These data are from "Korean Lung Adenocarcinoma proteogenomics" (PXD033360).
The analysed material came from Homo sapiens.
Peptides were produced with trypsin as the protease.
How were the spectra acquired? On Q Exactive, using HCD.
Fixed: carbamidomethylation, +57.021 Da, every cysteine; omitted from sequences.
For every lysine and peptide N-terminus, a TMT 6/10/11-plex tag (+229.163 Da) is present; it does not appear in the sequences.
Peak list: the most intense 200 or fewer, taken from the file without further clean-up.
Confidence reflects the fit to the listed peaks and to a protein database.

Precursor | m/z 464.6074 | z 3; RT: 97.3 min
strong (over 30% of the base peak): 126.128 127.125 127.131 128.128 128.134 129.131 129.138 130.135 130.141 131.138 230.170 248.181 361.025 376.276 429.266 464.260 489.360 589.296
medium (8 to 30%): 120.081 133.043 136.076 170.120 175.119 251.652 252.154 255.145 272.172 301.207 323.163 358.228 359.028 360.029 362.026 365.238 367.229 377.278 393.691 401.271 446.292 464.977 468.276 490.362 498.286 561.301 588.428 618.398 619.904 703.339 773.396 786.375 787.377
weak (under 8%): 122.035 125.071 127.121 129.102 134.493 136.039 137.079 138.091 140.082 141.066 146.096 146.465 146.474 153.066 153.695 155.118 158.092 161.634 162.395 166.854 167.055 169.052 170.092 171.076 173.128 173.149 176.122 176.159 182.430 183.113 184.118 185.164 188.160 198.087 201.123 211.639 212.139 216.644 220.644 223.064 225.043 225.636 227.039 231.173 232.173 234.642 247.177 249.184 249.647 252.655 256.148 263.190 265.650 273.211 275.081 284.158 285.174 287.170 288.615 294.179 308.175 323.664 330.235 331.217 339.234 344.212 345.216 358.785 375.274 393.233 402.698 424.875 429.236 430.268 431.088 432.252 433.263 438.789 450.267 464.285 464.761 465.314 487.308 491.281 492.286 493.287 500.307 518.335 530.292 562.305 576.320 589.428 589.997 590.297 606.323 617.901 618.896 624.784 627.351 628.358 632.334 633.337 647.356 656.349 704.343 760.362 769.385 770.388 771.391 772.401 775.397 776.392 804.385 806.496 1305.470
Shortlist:
  AGACNTVIK (prob. 0.99)
Molecular formula: C54[13C]8H108N14[15N]2O17S
Theoretical neutral mass: 1390.8008 Da
Explained intensity: 57%
Cleavages seen: 8 of 8
From protein: Sarcoplasmic/endoplasmic reticulum calcium ATPase 3 (ATP2A3, Q93084)
Taxon: Homo sapiens
Neutral mass: 1390.800 Da
Order not shown by the fragments: none
Labelled peaks:
tag reporter: 126.128
tag reporter: 127.121
tag reporter: 127.125
tag reporter: 127.131
tag reporter: 128.128
tag reporter: 128.134
tag reporter: 129.131
tag reporter: 129.138
tag reporter: 130.135
tag reporter: 130.141
tag reporter: 131.138
imm(C(cam)): 133.043
intact tag: 230.170
intact tag 13C: 231.173
a1: 273.211
b1: 301.207
a2: 330.235
b2: 358.228
y1: 376.276
y1 13C: 377.278
a3: 401.271
b3: 429.266
b3 13C: 430.268
y2: 489.360
y2 13C: 490.362
a4: 561.301
a4 13C: 562.305
y3: 588.428
b4: 589.296
y3 13C: 589.428
b4 13C: 590.297
b5: 703.339
b5 13C: 704.343
a6: 776.392
b6-H2O: 786.375
b6-H2O 13C: 787.377
b6: 804.385